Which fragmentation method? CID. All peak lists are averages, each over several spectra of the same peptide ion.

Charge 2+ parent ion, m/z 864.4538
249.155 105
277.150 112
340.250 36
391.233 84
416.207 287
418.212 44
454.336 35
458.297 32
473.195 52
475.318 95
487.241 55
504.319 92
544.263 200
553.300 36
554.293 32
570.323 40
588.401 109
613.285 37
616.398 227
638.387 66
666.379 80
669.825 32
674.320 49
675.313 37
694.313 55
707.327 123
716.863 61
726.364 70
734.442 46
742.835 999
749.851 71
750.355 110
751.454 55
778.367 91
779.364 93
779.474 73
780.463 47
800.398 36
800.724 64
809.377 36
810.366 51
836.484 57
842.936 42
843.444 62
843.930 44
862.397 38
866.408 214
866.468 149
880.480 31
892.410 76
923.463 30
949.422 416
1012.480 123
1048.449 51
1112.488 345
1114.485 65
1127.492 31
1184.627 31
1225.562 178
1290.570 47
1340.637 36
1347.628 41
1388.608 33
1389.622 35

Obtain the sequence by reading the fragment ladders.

A precursor at m/z 864.4538 with charge 2+ means a neutral mass of 1726.893 Da.

In the y series, reading runs from the C-terminus and begins at water plus a proton (19.018):
y? 416.207: +397.189 = unidentified residues
y? 487.241: +71.034 = A
y? 544.263: +57.022 = G
y? 707.327: +163.064 = Y
y? 778.367: +71.040 = A
y? 892.410: +114.043 = N
y? 949.422: +57.012 = G
y? 1112.488: +163.066 = Y
y? 1225.562: +113.074 = L/I
What is left from the last y ion to MH+: 502.34 = unidentified residues

b-ion ladder, read starting at the N-terminus, from a single proton (1.007):
b2 277.150: +276.143 = possibly L/I + Y (order not shown)
b? 616.398: +339.248 = unidentified residues
b? 779.474: +163.076 = Y
b? 836.484: +57.010 = G
b? 1184.627: +348.143 = unidentified residues

The complement of y 1225.562 lies 226.20 from b 277.150: unidentified residues

Reading, N- to C-terminus: {276.143}{226.20}LYGNAYGA{397.189} (unresolved stretches are given as masses). L stands for leucine or isoleucine, which have the same mass.

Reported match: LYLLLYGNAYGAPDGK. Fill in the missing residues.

276.143 = LY (calculated 276.147)
226.20 = LL (calculated 226.168)
397.189 = PDGK (calculated 397.196)
Total: 1726.893 Da calculated, 1726.893 Da from the precursor.

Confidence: confident, 99%
Fragment annotation: 416.207: y4, 487.241: y5, 544.263: y6, 707.327: y7, 778.367: y8, 892.410: y9, 949.422: y10, 1112.488: y11, 1225.562: y12, 613.285: y12(2+), 669.825: y13(2+), 726.364: y14(2+), 277.150: b2, 616.398: b5, 779.474: b6, 836.484: b7, 1184.627: b10, 249.155: a2, 588.401: a5, 751.454: a6, 340.250: int. LLL, 779.364: y8 isotope